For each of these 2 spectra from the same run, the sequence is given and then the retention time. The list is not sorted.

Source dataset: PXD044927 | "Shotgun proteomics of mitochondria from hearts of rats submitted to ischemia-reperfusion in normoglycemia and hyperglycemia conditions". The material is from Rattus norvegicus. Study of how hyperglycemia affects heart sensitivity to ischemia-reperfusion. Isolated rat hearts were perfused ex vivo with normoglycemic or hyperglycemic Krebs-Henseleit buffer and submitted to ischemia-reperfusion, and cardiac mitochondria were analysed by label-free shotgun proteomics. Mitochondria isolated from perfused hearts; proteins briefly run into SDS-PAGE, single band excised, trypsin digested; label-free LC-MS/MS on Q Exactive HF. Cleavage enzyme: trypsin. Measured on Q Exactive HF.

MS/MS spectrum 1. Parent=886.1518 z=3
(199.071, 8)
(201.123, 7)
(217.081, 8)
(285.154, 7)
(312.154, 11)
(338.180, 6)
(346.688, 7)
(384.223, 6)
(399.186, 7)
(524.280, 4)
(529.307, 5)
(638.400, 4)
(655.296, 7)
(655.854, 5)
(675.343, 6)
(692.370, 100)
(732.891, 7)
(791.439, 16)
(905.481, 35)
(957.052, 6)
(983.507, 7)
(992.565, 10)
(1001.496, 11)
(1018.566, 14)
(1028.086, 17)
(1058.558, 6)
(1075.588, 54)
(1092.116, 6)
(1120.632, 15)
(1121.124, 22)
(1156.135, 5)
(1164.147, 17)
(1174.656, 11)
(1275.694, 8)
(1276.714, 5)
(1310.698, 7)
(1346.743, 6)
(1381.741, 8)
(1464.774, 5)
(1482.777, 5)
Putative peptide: ESLSGQAATRPLVATVGLNVPASVRY 99%
Explained peaks:
199.071 → b2-18
201.123 → int. SL
217.081 → b2
285.154 → int. GLN
312.154 → b3-18
338.180 → y2
346.688 → y6(2+)
384.223 → int. VGLN
399.186 → b4-18
524.280 → y4
655.296 → b7-18
655.854 → b13(2+)
675.343 → y6-17
692.370 → y6
732.891 → b15-18(2+)
791.439 → y7
905.481 → y8
957.052 → y18(2+)
992.565 → y19(2+)
1001.496 → b10
1018.566 → y9
1028.086 → y20(2+)
1058.558 → y10-17
1075.588 → y10
1092.116 → y21(2+)
1120.632 → y22(2+)
1121.124 → y22(2+)+i
1164.147 → y23(2+)
1174.656 → y11
1275.694 → y12
1310.698 → b13
1346.743 → y13
1381.741 → b14
1464.774 → b15-18
1482.777 → b15
RT: 68.4 min

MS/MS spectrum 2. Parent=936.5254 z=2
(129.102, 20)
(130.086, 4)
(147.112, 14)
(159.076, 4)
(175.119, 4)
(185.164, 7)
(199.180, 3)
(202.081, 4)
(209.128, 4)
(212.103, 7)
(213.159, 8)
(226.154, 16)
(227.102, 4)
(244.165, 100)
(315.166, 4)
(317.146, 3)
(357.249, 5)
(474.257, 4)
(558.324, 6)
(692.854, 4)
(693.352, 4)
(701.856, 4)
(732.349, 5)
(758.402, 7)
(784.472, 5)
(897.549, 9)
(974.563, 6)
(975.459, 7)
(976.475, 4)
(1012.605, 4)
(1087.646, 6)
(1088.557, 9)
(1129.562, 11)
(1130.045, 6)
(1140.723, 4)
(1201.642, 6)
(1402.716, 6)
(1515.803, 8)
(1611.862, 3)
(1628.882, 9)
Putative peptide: ASASSTNLKDILSNLIPK 99%
Explained peaks:
129.102 → y1-18
130.086 → y1-17
147.112 → y1
159.076 → b2
202.081 → int. SN
212.103 → b3-18
226.154 → y2-18
244.165 → y2
315.166 → int. LSN
317.146 → b4
357.249 → y3
692.854 → b14-18(2+)
693.352 → b14-17(2+)
701.856 → b14(2+)
732.349 → b8
758.402 → b15(2+)
1012.605 → y9
1088.557 → b11
1201.642 → b12
1402.716 → b14
1515.803 → b15
1611.862 → b16-17
1628.882 → b16
RT: 81.3 min